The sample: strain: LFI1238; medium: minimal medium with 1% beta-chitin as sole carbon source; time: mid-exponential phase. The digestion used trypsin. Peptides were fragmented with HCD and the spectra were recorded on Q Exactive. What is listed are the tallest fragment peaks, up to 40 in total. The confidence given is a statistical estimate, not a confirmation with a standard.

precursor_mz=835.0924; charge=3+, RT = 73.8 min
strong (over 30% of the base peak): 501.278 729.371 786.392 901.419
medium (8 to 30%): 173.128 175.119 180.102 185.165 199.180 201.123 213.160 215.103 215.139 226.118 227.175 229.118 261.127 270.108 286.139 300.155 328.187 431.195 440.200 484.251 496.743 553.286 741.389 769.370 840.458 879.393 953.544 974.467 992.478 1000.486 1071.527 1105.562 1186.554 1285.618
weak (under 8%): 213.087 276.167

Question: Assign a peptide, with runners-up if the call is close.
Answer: IM[Oxidation]SMVDSVLLIVDAVDGPMPQTR
Match probability: 95%
Other candidates: IMSM[Oxidation]VDSVLLIVDAVDGPMPQTR (prob. 5%)
Localization is not certain.

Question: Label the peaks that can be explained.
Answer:
m/z 175.119: y1 +R
m/z 276.167: y2 +T
m/z 501.278: y4 +PQ
m/z 729.371: y6 +PM
m/z 786.392: y7 +G
m/z 901.419: y8 +D
m/z 1000.486: y9 +V
m/z 1071.527: y10 +A
m/z 1186.554: y11 +D
m/z 1285.618: y12 +V
m/z 261.127: b2 +IM[Oxidation]
m/z 879.393: b8
m/z 992.478: b9 +L
m/z 1105.562: b10 +L
m/z 484.251: y4-NH3
m/z 769.370: y7-NH3
m/z 974.467: b9-H2O
m/z 185.165: int(VL-CO)
m/z 199.180: int(LL-CO)
m/z 213.160: int(VL)
m/z 215.103: int(VD)
m/z 226.118: int(PQ)
m/z 227.175: int(LL)
m/z 270.108: int(DGP)
m/z 286.139: int(VDA)
m/z 328.187: int(IVD)

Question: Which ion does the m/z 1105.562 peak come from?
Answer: At m/z 1105.562 the ion is b10, which denotes the first 10 residues (IMSMVDSVLL), charge 1+.